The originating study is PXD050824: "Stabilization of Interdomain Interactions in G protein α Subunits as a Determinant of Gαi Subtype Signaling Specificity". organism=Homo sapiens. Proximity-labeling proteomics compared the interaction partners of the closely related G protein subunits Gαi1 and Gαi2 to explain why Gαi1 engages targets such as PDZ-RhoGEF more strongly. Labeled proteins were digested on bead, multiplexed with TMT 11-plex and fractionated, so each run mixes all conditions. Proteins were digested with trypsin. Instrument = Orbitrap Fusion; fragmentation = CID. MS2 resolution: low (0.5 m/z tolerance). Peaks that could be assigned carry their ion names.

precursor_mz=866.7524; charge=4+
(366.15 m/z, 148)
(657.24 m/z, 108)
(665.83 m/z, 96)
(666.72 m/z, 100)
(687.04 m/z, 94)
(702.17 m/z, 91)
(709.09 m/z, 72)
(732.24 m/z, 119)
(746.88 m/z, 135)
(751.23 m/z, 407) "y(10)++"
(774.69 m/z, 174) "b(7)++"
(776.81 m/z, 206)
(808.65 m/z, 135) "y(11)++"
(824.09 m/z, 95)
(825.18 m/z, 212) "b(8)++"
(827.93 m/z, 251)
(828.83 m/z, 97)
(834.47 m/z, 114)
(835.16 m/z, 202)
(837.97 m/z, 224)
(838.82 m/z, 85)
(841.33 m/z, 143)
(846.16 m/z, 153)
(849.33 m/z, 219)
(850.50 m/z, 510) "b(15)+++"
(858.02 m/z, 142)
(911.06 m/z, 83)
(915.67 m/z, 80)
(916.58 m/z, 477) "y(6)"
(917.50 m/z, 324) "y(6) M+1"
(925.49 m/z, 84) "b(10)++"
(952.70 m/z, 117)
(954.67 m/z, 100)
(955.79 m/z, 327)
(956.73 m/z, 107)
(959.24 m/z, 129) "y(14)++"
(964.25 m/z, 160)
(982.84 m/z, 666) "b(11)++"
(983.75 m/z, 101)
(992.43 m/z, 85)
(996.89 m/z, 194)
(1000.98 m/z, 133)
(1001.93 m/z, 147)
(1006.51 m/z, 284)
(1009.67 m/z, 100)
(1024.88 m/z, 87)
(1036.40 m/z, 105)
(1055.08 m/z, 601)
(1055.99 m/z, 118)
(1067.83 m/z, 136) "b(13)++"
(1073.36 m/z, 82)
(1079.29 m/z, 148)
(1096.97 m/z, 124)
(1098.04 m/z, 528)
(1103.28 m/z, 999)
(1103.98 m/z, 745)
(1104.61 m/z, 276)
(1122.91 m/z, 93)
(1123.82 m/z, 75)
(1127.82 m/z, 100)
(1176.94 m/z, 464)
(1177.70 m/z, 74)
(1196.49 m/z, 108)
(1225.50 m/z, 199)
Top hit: [+229.1629]-K[+229.1629]ESK[+229.1629]EEETSIDVAGK[+229.1629]PNEVTK[+229.1629]
Assignment confidence: 0.90
Mods: a TMT 6/10/11-plex tag on the N-terminus, a TMT 6/10/11-plex tag on K1, a TMT 6/10/11-plex tag on K4, a TMT 6/10/11-plex tag on K15 and a TMT 6/10/11-plex tag on K21
Explained intensity: 25%
Cleavages seen: 6 of 20
From protein: Monocarboxylate transporter 1 (SLC16A1, P53985)
Position in protein: 459-479
Organism: Homo sapiens
Observed mass: 3462.980 Da